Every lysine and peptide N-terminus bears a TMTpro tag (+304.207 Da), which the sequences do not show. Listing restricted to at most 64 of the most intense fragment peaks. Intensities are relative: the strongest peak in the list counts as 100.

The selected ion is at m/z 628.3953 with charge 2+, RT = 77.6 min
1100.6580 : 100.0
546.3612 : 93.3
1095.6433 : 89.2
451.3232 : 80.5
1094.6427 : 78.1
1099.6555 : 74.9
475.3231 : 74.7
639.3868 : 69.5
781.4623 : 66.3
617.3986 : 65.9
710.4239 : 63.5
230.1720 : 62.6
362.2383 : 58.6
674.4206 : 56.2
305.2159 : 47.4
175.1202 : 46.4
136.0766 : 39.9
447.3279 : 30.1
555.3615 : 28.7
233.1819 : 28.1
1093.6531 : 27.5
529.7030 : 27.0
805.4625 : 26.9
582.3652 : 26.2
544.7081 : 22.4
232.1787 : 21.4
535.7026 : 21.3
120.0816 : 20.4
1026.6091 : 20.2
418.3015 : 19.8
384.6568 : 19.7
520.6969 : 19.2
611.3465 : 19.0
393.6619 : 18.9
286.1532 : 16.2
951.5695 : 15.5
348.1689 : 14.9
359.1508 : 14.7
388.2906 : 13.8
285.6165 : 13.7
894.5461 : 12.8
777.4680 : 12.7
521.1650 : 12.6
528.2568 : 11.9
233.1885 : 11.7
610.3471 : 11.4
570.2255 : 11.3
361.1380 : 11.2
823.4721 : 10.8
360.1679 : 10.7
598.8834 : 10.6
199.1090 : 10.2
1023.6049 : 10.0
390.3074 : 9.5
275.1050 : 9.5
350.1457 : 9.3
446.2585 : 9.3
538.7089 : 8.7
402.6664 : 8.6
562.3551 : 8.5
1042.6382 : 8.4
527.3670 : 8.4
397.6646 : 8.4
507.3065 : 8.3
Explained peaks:
y1 +K: 451.32
y2 +M: 582.37
y3 +G: 639.39
y4 +A: 710.42
y5 +A: 781.46
y6 +I: 894.55
b1 +G: 362.24
b2 +I: 475.32
b3 +A: 546.36
b4 +A: 617.40
b5 +G: 674.42
b6 +M: 805.46
a2: 447.33
a6: 777.47
cleaved tag: 305.22
Possible peptides:
#1 GIAAGMK (high)
Formula: C43[13C]14H100N10[15N]4O14S
Precursor error: +11.6 ppm
Explained intensity: 41%
Bond coverage: 6 of 6
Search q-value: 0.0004
Observed mass: 1254.776 Da

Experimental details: In terms of species, the sample is from Mus musculus. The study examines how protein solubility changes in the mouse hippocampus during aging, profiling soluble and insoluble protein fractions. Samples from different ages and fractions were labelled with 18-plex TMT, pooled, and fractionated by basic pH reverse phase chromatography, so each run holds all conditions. Recorded for this sample: run type: fraction series; material: hippocampus; fraction: 7. Proteins were digested with trypsin. The instrument was Orbitrap Exploris 480, and the fragmentation method was HCD.